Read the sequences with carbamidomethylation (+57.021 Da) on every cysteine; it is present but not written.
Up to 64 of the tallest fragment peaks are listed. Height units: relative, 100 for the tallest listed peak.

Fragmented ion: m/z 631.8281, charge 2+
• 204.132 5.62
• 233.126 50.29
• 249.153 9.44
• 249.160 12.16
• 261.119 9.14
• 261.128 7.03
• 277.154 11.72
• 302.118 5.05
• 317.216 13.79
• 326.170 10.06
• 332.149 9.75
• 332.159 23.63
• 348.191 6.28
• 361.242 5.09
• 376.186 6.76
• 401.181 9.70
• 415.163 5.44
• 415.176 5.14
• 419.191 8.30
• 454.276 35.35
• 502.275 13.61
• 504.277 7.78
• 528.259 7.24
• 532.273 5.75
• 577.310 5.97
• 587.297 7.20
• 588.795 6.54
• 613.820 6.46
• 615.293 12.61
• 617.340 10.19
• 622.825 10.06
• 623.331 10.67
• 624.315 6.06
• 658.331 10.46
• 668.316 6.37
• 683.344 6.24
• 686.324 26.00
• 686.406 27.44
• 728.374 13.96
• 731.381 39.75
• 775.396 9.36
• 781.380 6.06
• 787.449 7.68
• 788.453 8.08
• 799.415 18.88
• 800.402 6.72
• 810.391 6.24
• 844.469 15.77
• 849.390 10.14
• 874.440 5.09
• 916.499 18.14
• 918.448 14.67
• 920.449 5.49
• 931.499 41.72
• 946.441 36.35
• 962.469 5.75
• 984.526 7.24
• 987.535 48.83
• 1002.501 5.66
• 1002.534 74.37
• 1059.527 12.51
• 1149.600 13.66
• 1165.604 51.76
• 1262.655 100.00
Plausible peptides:
#1 PYASINYHIGK: 0.50
#2 PYASLNYHIGK: 0.50
Leucine and isoleucine cannot be told apart here.
Annotation (first sequence):
* 204.13 = y2
* 233.13 = a2
* 261.13 = b2
* 317.22 = y3
* 332.16 = b3
* 401.18 = b4-H2O
* 419.19 = b4
* 454.28 = y4
* 504.28 = a5
* 528.26 = INYH internal
* 532.27 = b5
* 617.34 = y5
* 622.83 = parent-H2O²⁺
* 623.33 = parent-H2O²⁺ isotope
* 731.38 = y6
* 844.47 = y7
* 918.45 = a8
* 931.50 = y8
* 946.44 = b8
* 984.53 = y9-H2O
* 1002.53 = y9
* 1059.53 = b9
* 1165.60 = y10
* 1262.66 = parent

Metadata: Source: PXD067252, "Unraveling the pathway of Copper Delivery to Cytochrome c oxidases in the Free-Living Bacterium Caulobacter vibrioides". Organism: Caulobacter vibrioides NA1000. Recorded for this sample: strain: NA1000; material: whole cells. Cleaved with trypsin. Spectra were acquired on timsTOF Pro.